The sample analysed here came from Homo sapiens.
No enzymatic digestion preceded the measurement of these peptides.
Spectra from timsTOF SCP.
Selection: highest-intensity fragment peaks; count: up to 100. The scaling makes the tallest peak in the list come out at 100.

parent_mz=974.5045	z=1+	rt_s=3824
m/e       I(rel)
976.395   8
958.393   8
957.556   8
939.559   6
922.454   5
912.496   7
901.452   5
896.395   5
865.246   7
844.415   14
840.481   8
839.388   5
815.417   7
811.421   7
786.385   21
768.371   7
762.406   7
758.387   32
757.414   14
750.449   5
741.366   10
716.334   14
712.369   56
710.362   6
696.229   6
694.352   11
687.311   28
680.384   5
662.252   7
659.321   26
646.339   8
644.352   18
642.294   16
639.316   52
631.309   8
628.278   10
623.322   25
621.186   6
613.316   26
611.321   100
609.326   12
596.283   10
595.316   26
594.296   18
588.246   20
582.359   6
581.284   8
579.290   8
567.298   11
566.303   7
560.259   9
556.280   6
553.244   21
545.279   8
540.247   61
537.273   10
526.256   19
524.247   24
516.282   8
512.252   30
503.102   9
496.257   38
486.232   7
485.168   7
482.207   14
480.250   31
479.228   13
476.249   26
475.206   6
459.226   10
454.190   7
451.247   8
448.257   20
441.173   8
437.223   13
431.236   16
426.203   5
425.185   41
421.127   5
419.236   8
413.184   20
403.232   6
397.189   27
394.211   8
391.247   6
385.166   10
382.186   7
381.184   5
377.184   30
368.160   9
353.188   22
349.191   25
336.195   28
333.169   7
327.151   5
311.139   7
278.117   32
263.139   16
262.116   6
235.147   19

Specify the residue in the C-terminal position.
Leucine or isoleucine, i.e. L/I.

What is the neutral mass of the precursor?
Result 973.497 Da; calc: (m/z − 1.00728) × 1.

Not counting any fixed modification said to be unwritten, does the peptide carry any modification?
Modifications to report: none.

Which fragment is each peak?
336.195 [y3], 556.280 [y5], 613.316 [y6], 712.369 [y7], 811.421 [y8], 263.139 [b2], 419.236 [b4], 476.249 [b5], 639.316 [b6], 786.385 [b7], 768.371 [b7-H2O], 235.147 [a2], 448.257 [a5], 611.321 [a6], 758.387 [a7]

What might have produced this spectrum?
YVVGGYFGI
P(correct): 99%
Other candidates: none